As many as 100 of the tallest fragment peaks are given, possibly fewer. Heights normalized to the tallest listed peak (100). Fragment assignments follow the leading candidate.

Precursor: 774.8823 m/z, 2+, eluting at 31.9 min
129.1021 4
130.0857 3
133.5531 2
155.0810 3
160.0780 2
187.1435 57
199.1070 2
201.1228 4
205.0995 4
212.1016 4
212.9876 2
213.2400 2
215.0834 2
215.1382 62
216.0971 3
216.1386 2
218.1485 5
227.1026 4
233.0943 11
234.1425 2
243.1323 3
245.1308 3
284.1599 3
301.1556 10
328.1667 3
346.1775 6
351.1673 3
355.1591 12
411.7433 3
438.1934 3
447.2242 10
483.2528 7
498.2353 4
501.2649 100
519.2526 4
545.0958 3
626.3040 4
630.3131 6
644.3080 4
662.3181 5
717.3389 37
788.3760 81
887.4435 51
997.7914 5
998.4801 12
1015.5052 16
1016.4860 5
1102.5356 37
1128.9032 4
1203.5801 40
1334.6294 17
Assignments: y(2) = 218.1485, y(5) = 501.2649, y(6) = 630.3131, y(7) = 717.3389, y(8) = 788.3760, y(9) = 887.4435, y(10) = 1015.5052, y(11) = 1102.5356, y(12) = 1203.5801, y(13) = 1334.6294, b(2) = 215.1382, b(3) = 346.1775, b(4) = 447.2242, b(6) = 662.3181, y(1)-H2O = 129.1021, y(1)-NH3 = 130.0857, y(2)-NH3 = 201.1228, y(5)-H2O = 483.2528, y(10)-NH3 = 998.4801, b(3)-H2O = 328.1667, b(6)-H2O = 644.3080, a(2) = 187.1435, internal-PG = 155.0810, internal-EP-CO = 199.1070, internal-MT-CO = 205.0995, internal-MT-H2O = 215.0834, internal-SQ = 216.0971, internal-EP = 227.1026, internal-MT = 233.0943, internal-LM = 245.1308, internal-PGEA = 355.1591
Candidate peptides:
- TLMTSQVASEPGEAK: 0.99
Chemical formula: C64H109N17O25S | Monoisotopic mass: 1547.7501 Da | Mass error: -0.0 ppm | Explained intensity: 89% | Protein match: Bridging integrator 2 (BIN2, Q9UBW5) | Organism: Homo sapiens | Order taken from the database: T1-L2, P11-E13, A14-K15

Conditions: This sample is of Homo sapiens origin. Spectra were acquired by HCD fragmentation.